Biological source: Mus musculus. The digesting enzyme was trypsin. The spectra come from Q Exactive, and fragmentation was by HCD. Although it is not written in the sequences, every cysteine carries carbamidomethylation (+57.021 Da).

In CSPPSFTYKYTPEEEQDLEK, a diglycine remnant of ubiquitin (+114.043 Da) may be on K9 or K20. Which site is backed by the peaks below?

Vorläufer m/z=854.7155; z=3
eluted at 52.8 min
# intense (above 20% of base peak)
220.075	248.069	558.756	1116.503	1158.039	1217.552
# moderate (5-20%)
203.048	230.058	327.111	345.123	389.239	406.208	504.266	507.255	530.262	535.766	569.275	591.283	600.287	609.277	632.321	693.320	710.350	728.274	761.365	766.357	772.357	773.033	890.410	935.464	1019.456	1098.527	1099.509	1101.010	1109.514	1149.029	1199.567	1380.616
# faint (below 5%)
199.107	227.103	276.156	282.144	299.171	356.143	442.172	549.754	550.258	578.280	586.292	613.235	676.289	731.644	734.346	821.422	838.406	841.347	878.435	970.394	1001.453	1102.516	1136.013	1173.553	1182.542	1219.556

K9 accounts for y9^2 at 558.756, y9 at 1116.503 and y10 at 1217.552, which K20 cannot do. With the modification at K9, the peptide reads CSPPSFTYK(gg)YTPEEEQDLEK.

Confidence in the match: 0.99
Annotated peaks:
| m/z | ion |
|---|---|
| 199.107 | int. TP |
| 220.075 | a2 |
| 227.103 | int. PE |
| 230.058 | b2-18 |
| 248.069 | b2 |
| 276.156 | y2 |
| 282.144 | int. SPP |
| 327.111 | b3-18 |
| 345.123 | b3 |
| 356.143 | int. PEE |
| 389.239 | y3 |
| 406.208 | int. YK(gg) |
| 442.172 | b4 |
| 504.266 | y4 |
| 507.255 | int. TYK(gg) |
| 530.262 | int. PPSFT |
| 549.754 | y9-18^2 |
| 550.258 | y9-18^2 isotope |
| 558.756 | y9^2 |
| 569.275 | int. YK(gg)Y |
| 609.277 | y10^2 |
| 632.321 | y5 |
| 693.320 | int. PPSFTY |
| 728.274 | int. PEEEQD |
| 761.365 | y6 |
| 772.357 | b12^2 |
| 838.406 | int. PSFTYK(gg) |
| 890.410 | y7 |
| 1001.453 | y8-18 |
| 1019.456 | y8 |
| 1101.010 | y17-17^2 |
| 1109.514 | y17^2 |
| 1116.503 | y9 |
| 1149.029 | y18-18^2 |
| 1158.039 | y18^2 |
| 1217.552 | y10 |
| 1380.616 | y11 |